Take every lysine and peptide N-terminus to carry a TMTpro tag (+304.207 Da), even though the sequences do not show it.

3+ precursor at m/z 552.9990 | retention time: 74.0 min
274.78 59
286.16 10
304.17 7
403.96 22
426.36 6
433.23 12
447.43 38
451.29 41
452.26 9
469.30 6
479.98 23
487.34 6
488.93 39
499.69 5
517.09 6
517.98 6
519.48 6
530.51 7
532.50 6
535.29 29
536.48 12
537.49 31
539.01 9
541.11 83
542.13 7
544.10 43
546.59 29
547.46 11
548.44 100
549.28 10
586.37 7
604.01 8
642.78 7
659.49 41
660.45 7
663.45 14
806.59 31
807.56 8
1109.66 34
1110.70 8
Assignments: 451.29 (y1 +K), 548.44 (y2 +P), 274.78 (y2²⁺), 663.45 (y3 +D), 426.36 (y5²⁺ +ST), 499.69 (y6²⁺ +F), 433.23 (b1 +Q), 659.49 (b3 +LL), 806.59 (b4 +F), 403.96 (b4²⁺), 447.43 (b5²⁺ +S), 1109.66 (b7 +TD), 530.51 (y2-H2O), 488.93 (b6-H2O²⁺), 546.59 (b7-H2O²⁺ or b2), 452.26 (y1 iso1), 549.28 (y2 iso1), 660.45 (b3 iso1), 807.56 (b4 iso1), 1110.70 (b7 iso1)
Likeliest peptide: QLLFSTDPK
Reliability: secure
Mods: only the fixed ones
Elemental formula: C64[13C]14H127N13[15N]4O21
Monoisotopic mass: 1655.9744 Da
Mass error: +0.5 ppm
Intensity explained: 62%
Bonds covered: 7 of 8
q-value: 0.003

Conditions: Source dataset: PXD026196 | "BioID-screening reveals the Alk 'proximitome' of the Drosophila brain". Sample from Drosophila melanogaster. Sample conditions: material: larval brain; extract: streptavidin pull-down of biotinylated proteins. Enzyme: trypsin. The mass spectrometer used was Orbitrap Fusion Lumos, with CID as the fragmentation method. The fragment scans are low resolution (about ±0.5 m/z).